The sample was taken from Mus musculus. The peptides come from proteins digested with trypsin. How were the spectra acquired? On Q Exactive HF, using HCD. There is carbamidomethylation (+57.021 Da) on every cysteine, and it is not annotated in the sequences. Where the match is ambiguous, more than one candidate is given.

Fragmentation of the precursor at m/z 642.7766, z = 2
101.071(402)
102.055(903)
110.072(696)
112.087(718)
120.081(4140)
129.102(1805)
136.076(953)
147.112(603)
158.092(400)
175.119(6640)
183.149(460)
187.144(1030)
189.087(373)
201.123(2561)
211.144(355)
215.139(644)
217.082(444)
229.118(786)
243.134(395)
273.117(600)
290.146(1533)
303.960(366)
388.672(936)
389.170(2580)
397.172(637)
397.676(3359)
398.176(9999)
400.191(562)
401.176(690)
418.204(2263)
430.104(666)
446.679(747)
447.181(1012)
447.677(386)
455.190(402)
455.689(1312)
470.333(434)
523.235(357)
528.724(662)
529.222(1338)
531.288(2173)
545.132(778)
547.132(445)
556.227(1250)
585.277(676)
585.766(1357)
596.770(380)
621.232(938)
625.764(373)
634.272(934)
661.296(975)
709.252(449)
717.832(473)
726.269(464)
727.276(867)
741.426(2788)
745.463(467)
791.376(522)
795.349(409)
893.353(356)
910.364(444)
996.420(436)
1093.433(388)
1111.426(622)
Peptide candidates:
1) DLFDPIIQDR with an iron(III) ion in place of three protons (+52.911 Da); the site is not settled (high, 90%)
Protein match: Creatine kinase M-type (Ckm, P07310)
Position in protein: 87-96
Taxon: Mus musculus
Neutral mass: 1283.539 Da
Explained peaks: [(175.12, "y1"), (290.15, "y2"), (418.20, "y3"), (531.29, "y4"), (741.43, "y6"), (455.19, "y7^2+"), (528.72, "y8^2+"), (229.12, "b2"), (158.09, "y1-NH3"), (273.12, "y2-NH3"), (400.19, "y3-H2O"), (401.18, "y3-NH3"), (201.12, "a2"), (101.07, "immonium Q"), (112.09, "immonium R-NH3"), (120.08, "immonium F")]